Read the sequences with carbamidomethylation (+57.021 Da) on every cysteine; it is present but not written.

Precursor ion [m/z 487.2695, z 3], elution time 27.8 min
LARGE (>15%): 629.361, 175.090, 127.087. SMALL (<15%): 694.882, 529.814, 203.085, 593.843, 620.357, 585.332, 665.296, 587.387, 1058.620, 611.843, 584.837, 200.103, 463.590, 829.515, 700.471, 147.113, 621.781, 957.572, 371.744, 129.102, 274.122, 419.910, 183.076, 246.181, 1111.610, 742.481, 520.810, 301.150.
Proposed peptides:
#1 AMAQTQELVNKVK [0.99]
Formula: C62H110N18O20S
Share of listed intensity explained: 85%
Bonds covered: 10 of 12
Identified fragments: 629.361 (y11++); 175.090 (a2+); 694.882 (y12++); 529.814 (y9++); 203.085 (b2+); 593.843 (y10++); 620.357 (y11-H2O++); 585.332 (y10-NH3++); 587.387 (y5+); 1058.620 (y9+); 584.837 (y10-H2O++); 200.103 (internal-AQ); 463.590 (y12+++); 829.515 (y7+); 700.471 (y6+); 147.113 (y1+); 957.572 (y8+); 129.102 (y1-H2O+); 274.122 (b3+); 419.910 (y11+++); 246.181 (y2+); 520.810 (y9-H2O++); 301.150 (internal-AQT)

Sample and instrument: Conditions of this sample: run type: standard. The data were collected using HCD fragmentation. Material: synthetic peptides.